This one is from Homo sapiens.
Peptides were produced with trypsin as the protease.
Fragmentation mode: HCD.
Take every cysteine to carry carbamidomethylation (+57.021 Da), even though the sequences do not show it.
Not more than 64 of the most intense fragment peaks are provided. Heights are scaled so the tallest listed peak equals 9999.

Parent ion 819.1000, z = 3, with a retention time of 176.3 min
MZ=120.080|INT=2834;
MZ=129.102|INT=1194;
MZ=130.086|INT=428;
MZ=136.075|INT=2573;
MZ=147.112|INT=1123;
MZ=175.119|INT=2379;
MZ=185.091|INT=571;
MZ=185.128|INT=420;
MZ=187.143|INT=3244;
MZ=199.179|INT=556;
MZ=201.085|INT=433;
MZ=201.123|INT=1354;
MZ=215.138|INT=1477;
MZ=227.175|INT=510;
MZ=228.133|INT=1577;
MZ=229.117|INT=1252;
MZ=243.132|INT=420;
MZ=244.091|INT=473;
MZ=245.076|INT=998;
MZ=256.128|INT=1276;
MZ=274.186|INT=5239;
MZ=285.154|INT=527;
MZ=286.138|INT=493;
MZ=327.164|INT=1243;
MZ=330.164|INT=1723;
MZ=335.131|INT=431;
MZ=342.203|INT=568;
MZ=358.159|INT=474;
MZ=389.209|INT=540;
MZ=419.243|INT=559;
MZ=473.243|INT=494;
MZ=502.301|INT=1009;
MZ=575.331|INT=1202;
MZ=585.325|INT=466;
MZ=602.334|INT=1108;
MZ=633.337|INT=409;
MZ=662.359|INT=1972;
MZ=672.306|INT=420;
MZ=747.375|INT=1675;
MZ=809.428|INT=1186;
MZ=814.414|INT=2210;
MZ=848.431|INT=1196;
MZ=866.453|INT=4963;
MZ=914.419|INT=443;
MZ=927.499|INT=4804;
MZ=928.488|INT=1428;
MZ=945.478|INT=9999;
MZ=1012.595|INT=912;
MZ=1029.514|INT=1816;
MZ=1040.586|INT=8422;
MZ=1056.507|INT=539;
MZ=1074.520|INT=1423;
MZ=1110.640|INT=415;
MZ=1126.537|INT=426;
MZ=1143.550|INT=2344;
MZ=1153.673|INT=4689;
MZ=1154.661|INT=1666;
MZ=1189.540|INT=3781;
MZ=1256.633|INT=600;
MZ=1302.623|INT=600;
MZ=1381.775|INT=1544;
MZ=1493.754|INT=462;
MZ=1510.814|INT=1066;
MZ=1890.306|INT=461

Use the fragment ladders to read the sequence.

Taking the precursor at m/z 819.1000 with its charge of 3+, we get a neutral mass of 2454.278 Da.

y series, C-terminal end first, starting from the mass of water plus a proton (19.018):
y1 175.119: +156.101 = R
y2 274.186: +99.067 = V
y3 389.209: +115.023 = D
y4 502.301: +113.092 = L/I
y5 633.337: +131.036 = M
y6 747.375: +114.038 = N
y7 848.431: +101.056 = T
y8 945.478: +97.047 = P
y9 1074.520: +129.042 = E
y10 1189.540: +115.020 = D
y11 1302.623: +113.083 = L/I
Remaining mass between the last y ion and MH+: 1152.66 = a stretch that the mass alone does not identify

Starting from a proton (1.007), the b series reads from the N-terminus:
b2 228.133: +227.126 = tentatively A + R, or L/I + N, or Q + V, order unknown
b ion 602.334: +374.201 = a stretch that the mass alone does not identify
b ion 814.414: +212.080 = tentatively D + P, order unknown
b ion 927.499: +113.085 = L/I
b ion 1040.586: +113.087 = L/I
b ion 1153.673: +113.087 = L/I
b ion 1381.775: +228.102 = tentatively D + L/I, or E + V, or M + P, or N + N, order unknown
b ion 1510.814: +129.039 = E

Together the steps give [gap 227.126][gap 374.201][gap 212.080]LLLLDEPTNMLDVR, with each open stretch written as its mass. Any L could be I.

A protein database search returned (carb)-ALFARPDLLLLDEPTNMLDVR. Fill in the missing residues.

The gap of 227.126 is (carb)-AL, calculated 227.127.
The gap of 374.201 is FAR, calculated 374.207.
The gap of 212.080 is PD, calculated 212.080.
Whole peptide: calculated 2454.294 Da, measured 2454.278.

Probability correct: 0.99
Peaks accounted for: imm F 120.08, y1 175.12, internal LL-CO 199.18, internal DL-CO 201.12, internal LL 227.18, b2 228.13, internal DL 229.12, internal DE 245.08, y2 274.19, internal DLL 342.20, internal LDE 358.16, y3 389.21, y8^2+ 473.24, y4 502.30, b5 602.33, y5 633.34, y6 747.38, b7 814.41, y7 848.43, b8 927.50, y8 945.48, a9 1012.60, b9 1040.59, y9-H2O 1056.51, y9 1074.52, b10 1153.67, y10 1189.54, y11 1302.62, b12 1381.78, b13 1510.81